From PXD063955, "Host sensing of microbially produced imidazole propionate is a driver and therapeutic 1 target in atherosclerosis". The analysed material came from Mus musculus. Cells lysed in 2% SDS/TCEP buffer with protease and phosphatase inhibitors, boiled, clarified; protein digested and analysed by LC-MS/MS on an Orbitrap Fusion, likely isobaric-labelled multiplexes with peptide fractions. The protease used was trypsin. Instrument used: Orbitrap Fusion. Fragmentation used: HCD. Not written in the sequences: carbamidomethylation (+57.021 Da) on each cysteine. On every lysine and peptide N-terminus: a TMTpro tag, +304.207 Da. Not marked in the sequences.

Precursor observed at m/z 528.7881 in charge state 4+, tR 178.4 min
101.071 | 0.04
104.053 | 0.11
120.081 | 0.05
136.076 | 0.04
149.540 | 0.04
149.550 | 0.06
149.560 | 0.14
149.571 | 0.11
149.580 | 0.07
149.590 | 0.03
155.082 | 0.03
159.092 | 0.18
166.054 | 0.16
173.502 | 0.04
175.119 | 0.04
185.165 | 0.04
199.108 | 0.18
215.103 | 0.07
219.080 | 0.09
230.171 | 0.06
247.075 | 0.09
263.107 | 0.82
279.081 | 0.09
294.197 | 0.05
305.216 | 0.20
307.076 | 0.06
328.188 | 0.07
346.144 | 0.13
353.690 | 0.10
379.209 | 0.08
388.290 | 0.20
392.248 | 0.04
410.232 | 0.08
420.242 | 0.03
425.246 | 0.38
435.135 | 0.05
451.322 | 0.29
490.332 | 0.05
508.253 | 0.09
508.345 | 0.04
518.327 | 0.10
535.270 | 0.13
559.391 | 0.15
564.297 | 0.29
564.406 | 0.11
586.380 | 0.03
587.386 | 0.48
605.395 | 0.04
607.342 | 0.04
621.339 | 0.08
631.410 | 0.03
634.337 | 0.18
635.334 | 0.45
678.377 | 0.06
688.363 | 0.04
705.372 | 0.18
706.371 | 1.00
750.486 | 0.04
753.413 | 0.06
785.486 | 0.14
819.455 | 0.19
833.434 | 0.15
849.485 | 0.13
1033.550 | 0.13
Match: SGDAAIVDMVPGKPM[Oxidation] (confidence 0.99)
PTMs: oxidation on M15
Monoisotopic mass: 2111.1252 Da
Mass error: -0.9 ppm
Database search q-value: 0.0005
Species: Mus musculus
Peptide ends: one end was not made by the enzyme
Stretches of unproven order: G2-D3, V7-D8, M9-V10, P11-K13
Matched peaks: 104.053 [immonium M] | 155.082 [int PG] | 166.054 [y1] | 199.108 [y2-CH4SO] | 215.103 [int VD] | 219.080 [int DM-CO] | 247.075 [int DM] | 263.107 [y2] | 305.216 [cleaved tag] | 328.188 [int IVD] | 346.144 [int VDM] | 392.248 [b1] | 425.246 [y5^2+] | 490.332 [int GK] | 564.297 [b3] | 587.386 [int PGK] | 607.342 [a4] | 631.410 [y3-CH4SO] | 635.334 [b4] | 678.377 [y3-NH3] | 688.363 [b5-H2O] | 706.371 [b5] | 785.486 [y5-CH4SO] | 819.455 [b6] | 849.485 [y5] | 1033.550 [b8]